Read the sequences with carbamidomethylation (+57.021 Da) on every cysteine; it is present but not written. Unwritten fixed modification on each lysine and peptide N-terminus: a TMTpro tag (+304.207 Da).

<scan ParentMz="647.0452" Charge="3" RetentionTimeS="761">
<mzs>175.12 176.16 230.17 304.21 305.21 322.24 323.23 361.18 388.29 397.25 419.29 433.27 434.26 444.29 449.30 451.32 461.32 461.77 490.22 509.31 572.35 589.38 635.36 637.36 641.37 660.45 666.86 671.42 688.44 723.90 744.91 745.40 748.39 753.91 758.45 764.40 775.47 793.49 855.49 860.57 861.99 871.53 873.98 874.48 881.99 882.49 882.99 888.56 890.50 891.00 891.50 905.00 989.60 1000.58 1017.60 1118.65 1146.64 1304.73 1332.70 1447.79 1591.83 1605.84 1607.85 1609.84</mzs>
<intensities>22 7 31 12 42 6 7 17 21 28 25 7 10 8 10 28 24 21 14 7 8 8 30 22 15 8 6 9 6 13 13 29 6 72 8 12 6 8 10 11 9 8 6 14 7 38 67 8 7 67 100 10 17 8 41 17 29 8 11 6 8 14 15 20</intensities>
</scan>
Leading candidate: RQVSIEEGERK
P(correct): 99%
Mods: only the fixed ones | Molecular formula: C70[13C]14H145N21[15N]4O26 | Monoisotopic mass: 1938.1144 Da | Mass error: -0.3 ppm | Intensity explained: 34% | Bonds covered: 9 of 10 | Measured neutral mass: 1938.114 Da | Residues whose order the peaks leave open: G8-E9
What each peak is:
ion	m/z
y2(2+)	304.21
intact tag	305.21
y4(2+)	397.25
y1	451.32
b1	461.32
y5(2+)	461.77
b6(2+)	509.31
b2-NH3	572.35
b2	589.38
prec-NH3(3+)	641.37
a3	660.45
b9(2+)	666.86
b3-NH3	671.42
b3	688.44
b10(2+)	744.91
b4-NH3	758.45
b4	775.47
y4	793.49
a5	860.57
b5-NH3	871.53
b5	888.56
a6	989.60
b6-NH3	1000.58
b6	1017.60
a7	1118.65
b7	1146.64
b9	1332.70

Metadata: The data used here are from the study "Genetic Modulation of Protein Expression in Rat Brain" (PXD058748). Species sampled: Rattus norvegicus. The sample: material: whole brain. Proteins were cut into peptides with trypsin. Fragmentation by HCD; spectra measured on Orbitrap Fusion.